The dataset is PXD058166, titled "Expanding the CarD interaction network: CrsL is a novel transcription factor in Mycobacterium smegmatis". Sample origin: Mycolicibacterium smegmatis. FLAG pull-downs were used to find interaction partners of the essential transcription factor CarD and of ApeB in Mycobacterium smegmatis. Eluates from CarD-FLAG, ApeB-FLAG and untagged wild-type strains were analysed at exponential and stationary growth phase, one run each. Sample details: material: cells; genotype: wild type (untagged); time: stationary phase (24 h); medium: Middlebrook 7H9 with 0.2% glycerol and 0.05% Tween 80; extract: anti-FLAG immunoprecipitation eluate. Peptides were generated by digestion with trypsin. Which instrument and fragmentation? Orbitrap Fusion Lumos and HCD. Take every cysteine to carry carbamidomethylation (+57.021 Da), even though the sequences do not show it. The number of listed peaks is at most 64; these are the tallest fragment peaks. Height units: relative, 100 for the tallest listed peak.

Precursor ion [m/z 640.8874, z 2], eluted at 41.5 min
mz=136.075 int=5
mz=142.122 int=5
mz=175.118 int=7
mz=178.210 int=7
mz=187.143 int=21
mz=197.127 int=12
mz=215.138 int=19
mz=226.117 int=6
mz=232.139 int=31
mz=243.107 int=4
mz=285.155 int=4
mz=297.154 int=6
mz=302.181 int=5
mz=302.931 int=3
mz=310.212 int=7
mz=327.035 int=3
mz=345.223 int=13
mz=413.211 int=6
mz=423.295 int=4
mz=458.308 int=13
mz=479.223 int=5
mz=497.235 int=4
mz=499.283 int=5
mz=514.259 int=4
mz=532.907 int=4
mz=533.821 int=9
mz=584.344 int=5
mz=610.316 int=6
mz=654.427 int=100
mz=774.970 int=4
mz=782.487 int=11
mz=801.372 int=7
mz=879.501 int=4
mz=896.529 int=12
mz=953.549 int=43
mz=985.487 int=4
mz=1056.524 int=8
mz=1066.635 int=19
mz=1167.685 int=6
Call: ITLGNQPVLIGR (99%)
Mods: none
Calculated monoisotopic mass: 1279.7612 Da
Intensity explained: 83%
Species: Mycolicibacterium smegmatis
Interpreted peaks: y1 at 175.118, a2 at 187.143, b2-18 at 197.127, b2 at 215.138, int. QP at 226.117, y2 at 232.139, int. NQ at 243.107, int. LGN at 285.155, b3-18 at 310.212, y3 at 345.223, int. LGNQ at 413.211, int. PVLI at 423.295, y4 at 458.308, b5 at 499.283, y10(2+) at 533.821, y11(2+) at 584.344, b6-17 at 610.316, y6 at 654.427, y7 at 782.487, y8-17 at 879.501, y8 at 896.529, y9 at 953.549, y10 at 1066.635, y11 at 1167.685